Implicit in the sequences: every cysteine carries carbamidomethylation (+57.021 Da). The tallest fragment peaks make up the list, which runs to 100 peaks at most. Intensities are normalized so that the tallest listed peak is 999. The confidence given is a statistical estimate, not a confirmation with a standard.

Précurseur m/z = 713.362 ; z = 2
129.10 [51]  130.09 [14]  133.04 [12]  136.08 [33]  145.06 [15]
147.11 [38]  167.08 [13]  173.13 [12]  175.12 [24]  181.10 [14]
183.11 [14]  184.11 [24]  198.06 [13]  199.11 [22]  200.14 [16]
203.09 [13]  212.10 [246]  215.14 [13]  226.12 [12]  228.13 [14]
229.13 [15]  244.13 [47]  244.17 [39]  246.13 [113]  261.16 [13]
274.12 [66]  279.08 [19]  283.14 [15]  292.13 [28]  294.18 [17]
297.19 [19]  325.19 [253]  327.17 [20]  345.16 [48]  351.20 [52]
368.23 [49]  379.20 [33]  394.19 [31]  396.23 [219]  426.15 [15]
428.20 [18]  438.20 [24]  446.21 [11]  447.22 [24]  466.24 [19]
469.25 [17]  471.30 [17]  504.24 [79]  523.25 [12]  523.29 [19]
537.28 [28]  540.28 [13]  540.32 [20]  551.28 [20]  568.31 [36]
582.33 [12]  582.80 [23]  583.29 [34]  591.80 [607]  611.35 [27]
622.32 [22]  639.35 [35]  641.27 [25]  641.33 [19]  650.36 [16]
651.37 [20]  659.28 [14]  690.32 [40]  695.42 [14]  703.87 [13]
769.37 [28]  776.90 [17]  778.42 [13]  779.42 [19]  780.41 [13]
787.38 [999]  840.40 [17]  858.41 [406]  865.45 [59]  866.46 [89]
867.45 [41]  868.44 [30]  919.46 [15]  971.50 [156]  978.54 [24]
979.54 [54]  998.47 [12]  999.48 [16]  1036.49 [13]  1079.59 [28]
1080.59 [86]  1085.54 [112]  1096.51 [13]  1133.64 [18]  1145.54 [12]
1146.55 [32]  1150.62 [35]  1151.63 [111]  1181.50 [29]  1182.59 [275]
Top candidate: SGVPNLAPWGGGGEK (almost certain, 99%)
Mods: none
Calculated mass: 1424.7048 Da
Intensity explained: 69%
Bond coverage: 10 of 14
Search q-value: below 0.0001
Measured neutral mass: 1424.709 Da
Order not fixed by the main ion series: S1-G2, G11-E14
Explained peaks: 147.11 (y1+), 447.22 (y5+), 504.24 (y6+), 690.32 (y7+), 787.38 (y8+), 394.19 (y8++), 858.41 (y9+), 971.50 (y10+), 1085.54 (y11+), 1182.59 (y12+), 591.80 (y12++), 641.33 (y13++), 145.06 (b2+), 244.13 (b3+), 568.31 (b6+), 639.35 (b7+), 129.10 (y1-H2O+), 130.09 (y1-NH3+), 769.37 (y8-H2O+), 840.40 (y9-H2O+), 582.80 (y12-H2O++), 583.29 (y12-NH3++), 226.12 (b3-H2O+), 438.20 (b5-NH3+), 551.28 (b6-NH3+), 622.32 (b7-NH3+), 540.32 (a6+), 611.35 (a7+), 184.11 (int. PN-CO), 200.14 (int. NL-CO), 212.10 (int. PN), 228.13 (int. NL), 325.19 (int. PNL), 396.23 (int. PNLA)
Further peaks fit a co-eluting peptide: CLATLSQIAYQR, charge 2, m/z 712.37; its peaks: 175.12 (y1+), 274.12 (b2+), 345.16 (b3+), 446.21 (b4+), 466.24 (y3+), 537.28 (y4+), 650.36 (y5+), 778.42 (y6+), 865.45 (y7+), 978.54 (y8+), 1079.59 (y9+), 1150.62 (y10+)

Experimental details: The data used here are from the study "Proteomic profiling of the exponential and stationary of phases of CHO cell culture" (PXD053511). The sample was prepared from Cricetulus griseus. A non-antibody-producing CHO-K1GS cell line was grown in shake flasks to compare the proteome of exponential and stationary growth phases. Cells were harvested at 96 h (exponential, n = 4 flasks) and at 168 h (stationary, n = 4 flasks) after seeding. Sample conditions: strain: CHO-K1GS (non-antibody producing); material: cell pellet; medium: CD FortiCHO with 4 mM L-glutamine; treatment: cycloheximide before harvest; dose: 100 µg/ml for 5 min; time: 96 h (exponential phase). Proteolysis was carried out with trypsin. Instrument used: Orbitrap Eclipse. Fragmentation used: HCD.